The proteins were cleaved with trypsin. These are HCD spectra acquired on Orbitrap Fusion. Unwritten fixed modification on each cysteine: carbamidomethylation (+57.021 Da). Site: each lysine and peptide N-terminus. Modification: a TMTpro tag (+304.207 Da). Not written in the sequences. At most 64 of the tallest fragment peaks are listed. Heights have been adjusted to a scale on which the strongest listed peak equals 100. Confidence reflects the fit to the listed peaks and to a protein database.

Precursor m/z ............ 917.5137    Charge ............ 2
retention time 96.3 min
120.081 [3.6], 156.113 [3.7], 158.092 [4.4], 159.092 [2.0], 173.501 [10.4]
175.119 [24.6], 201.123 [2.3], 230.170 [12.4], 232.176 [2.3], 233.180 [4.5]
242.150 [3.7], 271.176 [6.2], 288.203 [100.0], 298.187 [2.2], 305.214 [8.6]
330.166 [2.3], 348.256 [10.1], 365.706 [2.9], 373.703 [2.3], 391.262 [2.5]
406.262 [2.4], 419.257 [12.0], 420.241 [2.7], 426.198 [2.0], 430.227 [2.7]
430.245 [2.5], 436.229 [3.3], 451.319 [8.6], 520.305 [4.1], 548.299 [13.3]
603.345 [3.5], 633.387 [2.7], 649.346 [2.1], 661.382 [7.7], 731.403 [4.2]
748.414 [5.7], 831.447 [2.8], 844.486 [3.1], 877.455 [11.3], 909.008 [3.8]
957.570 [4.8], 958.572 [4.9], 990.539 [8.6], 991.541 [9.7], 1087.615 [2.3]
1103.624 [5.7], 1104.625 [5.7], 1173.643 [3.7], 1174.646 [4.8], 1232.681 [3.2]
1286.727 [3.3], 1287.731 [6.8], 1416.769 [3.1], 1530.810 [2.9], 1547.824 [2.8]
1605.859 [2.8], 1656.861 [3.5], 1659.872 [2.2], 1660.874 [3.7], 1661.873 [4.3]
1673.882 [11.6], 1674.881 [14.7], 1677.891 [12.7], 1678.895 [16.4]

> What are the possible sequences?
NELSELLQLSDIR (99%)

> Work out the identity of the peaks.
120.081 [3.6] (?), 156.113 [3.7] (?), 158.092 [4.4] (y1-NH3), 159.092 [2.0] (?), 173.501 [10.4] (?)
175.119 [24.6] (y1), 201.123 [2.3] (internal-LS), 230.170 [12.4] (?), 232.176 [2.3] (?), 233.180 [4.5] (?)
242.150 [3.7] (internal-LQ), 271.176 [6.2] (y2-NH3), 288.203 [100.0] (y2), 298.187 [2.2] (?), 305.214 [8.6] (whole tag)
330.166 [2.3] (internal-ELS), 348.256 [10.1] (?), 365.706 [2.9] (?), 373.703 [2.3] (?), 391.262 [2.5] (a1)
406.262 [2.4] (?), 419.257 [12.0] (b1), 420.241 [2.7] (?), 426.198 [2.0] (?), 430.227 [2.7] (?)
430.245 [2.5] (?), 436.229 [3.3] (?), 451.319 [8.6] (?), 520.305 [4.1] (a2), 548.299 [13.3] (b2)
603.345 [3.5] (y5), 633.387 [2.7] (a3), 649.346 [2.1] (?), 661.382 [7.7] (b3), 731.403 [4.2] (y6)
748.414 [5.7] (b4), 831.447 [2.8] (?), 844.486 [3.1] (y7), 877.455 [11.3] (b5), 909.008 [3.8] (parent-NH3^2+)
957.570 [4.8] (y8), 958.572 [4.9] (y8 iso1), 990.539 [8.6] (b6), 991.541 [9.7] (b6 iso1), 1087.615 [2.3] (?)
1103.624 [5.7] (b7), 1104.625 [5.7] (b7 iso1), 1173.643 [3.7] (y10), 1174.646 [4.8] (y10 iso1), 1232.681 [3.2] (?)
1286.727 [3.3] (y11), 1287.731 [6.8] (?), 1416.769 [3.1] (?), 1530.810 [2.9] (?), 1547.824 [2.8] (?)
1605.859 [2.8] (?), 1656.861 [3.5] (?), 1659.872 [2.2] (?), 1660.874 [3.7] (?), 1661.873 [4.3] (?)
1673.882 [11.6] (?), 1674.881 [14.7] (?), 1677.891 [12.7] (?), 1678.895 [16.4] (?)

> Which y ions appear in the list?
y1, y2, y5, y6, y7, y8, y10 and y11.

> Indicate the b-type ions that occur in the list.
b1, b2, b3, b4, b5, b6 and b7.

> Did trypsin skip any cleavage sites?
Zero missed sites.